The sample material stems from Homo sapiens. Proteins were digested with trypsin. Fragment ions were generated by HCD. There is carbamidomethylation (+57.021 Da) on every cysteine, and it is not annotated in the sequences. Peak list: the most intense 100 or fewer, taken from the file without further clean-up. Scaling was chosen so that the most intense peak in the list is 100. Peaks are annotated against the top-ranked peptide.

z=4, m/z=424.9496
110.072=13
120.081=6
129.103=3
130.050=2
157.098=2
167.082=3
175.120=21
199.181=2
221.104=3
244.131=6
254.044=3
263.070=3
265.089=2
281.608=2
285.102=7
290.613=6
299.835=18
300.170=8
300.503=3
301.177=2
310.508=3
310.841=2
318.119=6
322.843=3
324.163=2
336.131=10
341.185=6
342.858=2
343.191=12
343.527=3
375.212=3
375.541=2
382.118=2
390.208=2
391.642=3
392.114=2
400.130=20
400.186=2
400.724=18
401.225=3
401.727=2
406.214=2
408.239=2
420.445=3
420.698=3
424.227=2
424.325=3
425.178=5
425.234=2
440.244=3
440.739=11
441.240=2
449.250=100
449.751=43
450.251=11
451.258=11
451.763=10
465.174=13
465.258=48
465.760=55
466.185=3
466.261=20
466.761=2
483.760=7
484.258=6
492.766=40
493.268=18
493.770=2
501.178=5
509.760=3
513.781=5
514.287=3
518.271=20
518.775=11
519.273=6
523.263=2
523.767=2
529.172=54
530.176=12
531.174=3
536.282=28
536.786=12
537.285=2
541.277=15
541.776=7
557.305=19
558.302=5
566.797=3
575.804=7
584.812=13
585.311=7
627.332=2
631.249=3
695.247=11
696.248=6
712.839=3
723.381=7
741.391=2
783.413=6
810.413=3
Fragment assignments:
- 175.120: y1 +R
- 557.305: y5
- 400.724: y7^2 +SR
- 449.250: y8^2 +P
- 299.835: y8^3
- 492.766: y9^2 +S
- 536.282: y10^2 +S
- 584.812: y11^2 +P
- 390.208: y11^3
- 285.102: b2 +HM[Oxidation]
- 400.130: b3 +D
- 529.172: b4 +E
- 265.089: b4^2
- 783.413: y7-NH3
- 440.244: y8-H2O^2
- 440.739: y8-NH3^2
- 483.760: y9-H2O^2
- 575.804: y11-H2O^2
- 221.104: b2-CH4SO
- 336.131: b3-CH4SO
- 382.118: b3-H2O
- 465.174: b4-CH4SO
- 695.247: b6-H2O
- 391.642: b7-H2O^2
- 501.178: a4
- 420.445: prec-H2O^4
- 263.070: int(M[Oxidation]D)
- 392.114: int(M[Oxidation]DE)
- 110.072: Imm-H
- 300.170: y8^3 13C
- 300.503: y8^3 13C2
- 401.225: y7^2 13C
- 401.727: y7^2 13C2
- 420.698: prec-H2O^4 13C
- 441.240: y8-NH3^2 13C
- 449.751: y8^2 13C
- 450.251: y8^2 13C2
- 484.258: y9-H2O^2 13C
- 493.268: y9^2 13C
- 493.770: y9^2 13C2
- 530.176: b4 13C
- 531.174: b4 13C2
- 536.786: y10^2 13C
- 537.285: y10^2 13C2
- 585.311: y11^2 13C
- 696.248: b6-H2O 13C
Best match: HM[Oxidation]DEPSSPSRPGLDR
Chance of being right: 0.99
PTMs: oxidation on M2; Elemental formula: C68H109N23O26S; Monoisotopic mass: 1695.7635 Da; Bonds covered: 9 of 14; Species: Homo sapiens; Order taken from the database: H1-M2, S9-R10, P11-D14